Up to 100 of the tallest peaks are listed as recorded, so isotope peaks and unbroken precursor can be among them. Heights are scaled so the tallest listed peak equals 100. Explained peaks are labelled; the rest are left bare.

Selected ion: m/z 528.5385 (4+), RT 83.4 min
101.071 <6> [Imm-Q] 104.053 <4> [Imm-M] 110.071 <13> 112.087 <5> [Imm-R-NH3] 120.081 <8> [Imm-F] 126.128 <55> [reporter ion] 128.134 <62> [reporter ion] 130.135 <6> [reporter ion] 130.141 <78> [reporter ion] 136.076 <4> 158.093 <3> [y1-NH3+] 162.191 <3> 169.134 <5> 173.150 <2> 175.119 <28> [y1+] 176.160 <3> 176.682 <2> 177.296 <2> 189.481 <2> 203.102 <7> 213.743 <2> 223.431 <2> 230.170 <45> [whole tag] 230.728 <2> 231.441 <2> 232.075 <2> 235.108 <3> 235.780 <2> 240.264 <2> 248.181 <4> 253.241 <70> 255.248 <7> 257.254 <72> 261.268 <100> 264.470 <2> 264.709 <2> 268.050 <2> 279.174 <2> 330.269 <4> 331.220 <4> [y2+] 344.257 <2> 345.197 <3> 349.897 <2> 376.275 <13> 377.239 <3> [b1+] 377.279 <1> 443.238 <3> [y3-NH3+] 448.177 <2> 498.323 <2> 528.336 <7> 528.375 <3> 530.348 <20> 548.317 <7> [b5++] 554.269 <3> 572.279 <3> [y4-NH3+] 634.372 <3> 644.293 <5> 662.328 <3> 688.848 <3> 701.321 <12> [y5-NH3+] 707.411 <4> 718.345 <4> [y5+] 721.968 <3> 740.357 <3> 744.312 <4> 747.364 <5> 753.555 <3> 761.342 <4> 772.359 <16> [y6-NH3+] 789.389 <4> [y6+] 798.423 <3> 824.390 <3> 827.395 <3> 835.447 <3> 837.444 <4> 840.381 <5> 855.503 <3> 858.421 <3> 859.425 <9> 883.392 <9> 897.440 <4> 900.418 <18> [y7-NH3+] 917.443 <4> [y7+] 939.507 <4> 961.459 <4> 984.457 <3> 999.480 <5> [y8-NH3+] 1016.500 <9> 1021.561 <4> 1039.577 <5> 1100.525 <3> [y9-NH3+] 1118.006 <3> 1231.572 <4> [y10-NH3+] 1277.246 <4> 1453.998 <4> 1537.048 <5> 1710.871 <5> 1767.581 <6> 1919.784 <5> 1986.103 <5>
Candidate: (tmt)-FK(tmt)EMTVQAEEERR (prob. 99%)
Mods: a TMT 6/10/11-plex tag on the N-terminus and a TMT 6/10/11-plex tag on K2
Molecular formula: C85[13C]8H153N23[15N]2O28S
Mass error: +0.1 ppm
Bonds covered: 7 of 12
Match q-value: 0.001
Measured neutral mass: 2110.125 Da
Order taken from the database: K2-T5

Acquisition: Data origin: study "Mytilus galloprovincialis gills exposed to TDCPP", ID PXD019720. Derived from Mytilus galloprovincialis. Experimental condition: run type: fraction series; material: gills; mixed conditions: control, solvent control (acetone) and TDCPP 10 µg/L at 7 and 28 days; extract: high pH reversed-phase peptide fraction; fraction: fraction 5. Digestion of the proteins employed trypsin. The experiment used LTQ Orbitrap Elite as its mass spectrometer.